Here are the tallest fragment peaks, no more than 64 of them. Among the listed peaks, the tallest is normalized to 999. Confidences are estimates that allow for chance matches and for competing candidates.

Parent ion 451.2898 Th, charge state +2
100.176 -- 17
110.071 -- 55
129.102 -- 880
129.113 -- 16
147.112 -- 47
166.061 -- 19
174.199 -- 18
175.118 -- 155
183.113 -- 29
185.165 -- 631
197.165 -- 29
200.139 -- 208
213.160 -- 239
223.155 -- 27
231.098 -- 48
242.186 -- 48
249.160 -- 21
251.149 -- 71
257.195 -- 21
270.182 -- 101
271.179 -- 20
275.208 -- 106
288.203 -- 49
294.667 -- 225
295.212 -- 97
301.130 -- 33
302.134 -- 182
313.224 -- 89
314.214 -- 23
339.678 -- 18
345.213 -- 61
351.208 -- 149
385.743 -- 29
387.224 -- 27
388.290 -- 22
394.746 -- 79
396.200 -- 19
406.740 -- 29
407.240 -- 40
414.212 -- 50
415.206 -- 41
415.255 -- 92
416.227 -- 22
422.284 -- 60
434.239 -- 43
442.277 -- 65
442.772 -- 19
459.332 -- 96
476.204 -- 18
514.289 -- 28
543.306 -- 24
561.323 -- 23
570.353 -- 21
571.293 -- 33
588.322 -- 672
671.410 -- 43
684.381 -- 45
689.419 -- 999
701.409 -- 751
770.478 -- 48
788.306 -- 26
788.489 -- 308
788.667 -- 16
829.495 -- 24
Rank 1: IVTEALKK (very high)
PTMs: none; Formula: C41H76N10O12; Calculated mass: 900.5644 Da; Mass error: +0.7 ppm; Intensity explained: 54%; Bonds covered: 7 of 7; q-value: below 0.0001; Protein's organism: Akkermansia muciniphila; Precursor neutral mass: 900.565 Da; Residues whose order the peaks leave open: none
Ions assigned:
mz,ion
147.112,y1
275.208,y2
388.290,y3
459.332,y4
689.419,y6
345.213,y6^2
788.489,y7
394.746,y7^2
213.160,b2
314.214,b3
514.289,b5
129.102,y1-18
257.195,y2-18
570.353,y5-18
671.410,y6-18
770.478,y7-18
385.743,y7-18^2
185.165,a2
442.277,prec-18^2
442.772,prec-17^2
302.134,int TEA
313.224,int ALK

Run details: Origin (species): Akkermansia muciniphila ATCC BAA-835. The sample: strain: MucT (ATCC BAA-835); material: cells; medium: basal medium; treatment: vehicle control; time: 21 h. Proteolytic enzyme: trypsin. These are HCD spectra acquired on Orbitrap Exploris 480.